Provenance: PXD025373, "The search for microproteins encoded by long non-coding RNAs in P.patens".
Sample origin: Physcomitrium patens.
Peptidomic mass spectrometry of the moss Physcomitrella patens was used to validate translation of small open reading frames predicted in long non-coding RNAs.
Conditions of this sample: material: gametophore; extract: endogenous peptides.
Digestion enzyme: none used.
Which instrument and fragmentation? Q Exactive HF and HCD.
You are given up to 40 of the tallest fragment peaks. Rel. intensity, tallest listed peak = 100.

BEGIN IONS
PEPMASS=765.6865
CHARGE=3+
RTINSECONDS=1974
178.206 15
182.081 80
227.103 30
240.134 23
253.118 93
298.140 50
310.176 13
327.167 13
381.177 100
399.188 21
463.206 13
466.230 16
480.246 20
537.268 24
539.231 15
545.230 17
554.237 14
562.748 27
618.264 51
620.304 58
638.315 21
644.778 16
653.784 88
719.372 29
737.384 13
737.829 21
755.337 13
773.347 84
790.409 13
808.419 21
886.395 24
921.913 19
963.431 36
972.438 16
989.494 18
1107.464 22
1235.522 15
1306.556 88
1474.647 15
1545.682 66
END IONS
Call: TGPASKDDSTM[Oxidation]QAPAAPEATVAY 0.99
Formula: C96H151N25O38S
Theoretical neutral mass: 2294.0373 Da
Organism: Physcomitrium patens
Residues the ladder does not order: T1-A4, S5-M11, P14-A15, P17-E18
Annotated peaks: 182.081 [y1], 227.103 [int. PE], 240.134 [int. APA], 253.118 [y2], 298.140 [int. APE], 327.167 [b4], 399.188 [int. PEAT], 466.230 [int. PAAPE], 537.268 [int. PAAPEA], 545.230 [b11-H2O 2+], 554.237 [b11 2+], 618.264 [b12 2+], 644.778 [b13-H2O 2+], 653.784 [b13 2+], 737.829 [b15 2+], 773.347 [b16 2+], 886.395 [b18 2+], 921.913 [b19 2+], 963.431 [b20-H2O 2+], 972.438 [b20 2+], 989.494 [y10], 1107.464 [b11], 1235.522 [b12], 1306.556 [b13], 1474.647 [b15], 1545.682 [b16]